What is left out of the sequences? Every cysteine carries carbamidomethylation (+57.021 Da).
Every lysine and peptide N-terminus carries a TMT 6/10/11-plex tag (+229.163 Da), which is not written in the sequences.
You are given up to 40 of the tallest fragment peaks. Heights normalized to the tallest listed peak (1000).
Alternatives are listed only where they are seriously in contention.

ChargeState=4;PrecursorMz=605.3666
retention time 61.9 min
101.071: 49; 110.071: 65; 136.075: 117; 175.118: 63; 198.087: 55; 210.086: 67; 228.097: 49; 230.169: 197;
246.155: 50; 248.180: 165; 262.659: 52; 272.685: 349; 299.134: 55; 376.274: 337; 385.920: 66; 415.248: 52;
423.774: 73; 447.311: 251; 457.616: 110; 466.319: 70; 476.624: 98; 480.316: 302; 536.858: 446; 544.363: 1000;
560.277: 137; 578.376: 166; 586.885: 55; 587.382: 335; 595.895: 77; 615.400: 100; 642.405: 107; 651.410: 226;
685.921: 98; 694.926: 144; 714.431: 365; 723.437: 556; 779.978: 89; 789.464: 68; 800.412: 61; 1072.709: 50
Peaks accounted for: 101.07 is imm Q | 230.17 is tag ion | 272.69 is y3++ | 376.27 is y1+ | 423.77 is b4++ | 447.31 is y2+ | 480.32 is b5++ | 536.86 is b6++ | 544.36 is y3+ | 578.38 is b7-H2O++ | 587.38 is b7++ | 615.40 is y4+ | 642.41 is b8-H2O++ | 651.41 is b8++ | 685.92 is b9-H2O++ | 694.93 is b9++ | 714.43 is b10-H2O++ | 723.44 is b10++ | 779.98 is b11++ | 789.46 is y6+ | 1072.71 is b6+
Ranking:
1. KATSLLTQSGLASSAPAK | firm
Chemical formula: C98[13C]12H191N24[15N]3O32; Calculated monoisotopic mass: 2417.4462 Da; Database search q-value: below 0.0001; Protein: Ribosomal L1 domain-containing protein 1 (Rsl1d1, Q8BVY0); Organism: Mus musculus; Residues the ladder does not order: K1-S4

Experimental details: Organism: Mus musculus. Sample details: material: CD4+ T cell blasts; extract: streptavidin affinity purification; mixed: p110δ-AviTag vs control pull-down, unstimulated vs TCR-stimulated. Enzyme: trypsin. Spectra were acquired by HCD fragmentation; the instrument was Q Exactive Plus.